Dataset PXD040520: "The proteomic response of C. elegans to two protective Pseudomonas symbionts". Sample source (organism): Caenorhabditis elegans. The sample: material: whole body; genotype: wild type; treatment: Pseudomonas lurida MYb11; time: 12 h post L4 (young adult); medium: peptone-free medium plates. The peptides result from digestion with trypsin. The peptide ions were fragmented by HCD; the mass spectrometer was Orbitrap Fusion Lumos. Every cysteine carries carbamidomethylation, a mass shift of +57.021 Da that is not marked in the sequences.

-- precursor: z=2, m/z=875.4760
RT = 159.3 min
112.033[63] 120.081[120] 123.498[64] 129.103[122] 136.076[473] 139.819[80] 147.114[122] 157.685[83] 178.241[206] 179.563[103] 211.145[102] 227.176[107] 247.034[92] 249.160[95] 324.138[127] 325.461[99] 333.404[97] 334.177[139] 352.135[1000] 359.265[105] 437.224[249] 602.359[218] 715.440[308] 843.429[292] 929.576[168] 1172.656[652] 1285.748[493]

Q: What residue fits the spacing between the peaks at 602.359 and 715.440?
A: The gap equals 113.081 and corresponds to leucine or isoleucine (L/I), which has a residue mass of 113.084.

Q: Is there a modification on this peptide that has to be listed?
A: None to report.

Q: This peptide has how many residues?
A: Number of residues: 15.

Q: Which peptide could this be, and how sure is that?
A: MGYLIDQTILNELVK
Conf.: 0.99

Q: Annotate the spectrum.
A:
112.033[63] [?] 120.081[120] [?] 123.498[64] [?] 129.103[122] [y1-H2O] 136.076[473] [immonium Y] 139.819[80] [?] 147.114[122] [y1] 157.685[83] [?] 178.241[206] [?] 179.563[103] [?] 211.145[102] [?] 227.176[107] [internal LI] 247.034[92] [?] 249.160[95] [?] 324.138[127] [a3] 325.461[99] [?] 333.404[97] [?] 334.177[139] [internal GYL] 352.135[1000] [b3] 359.265[105] [y3] 437.224[249] [?] 602.359[218] [y5] 715.440[308] [y6] 843.429[292] [?] 929.576[168] [y8] 1172.656[652] [y10] 1285.748[493] [y11]

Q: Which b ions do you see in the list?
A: b3.

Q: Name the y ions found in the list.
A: y1, y3, y5, y6, y8, y10 and y11.

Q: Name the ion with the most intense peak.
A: The ion b3 gives the peak at m/z 352.135; it corresponds to the first 3 residues (MGY), charge 1+.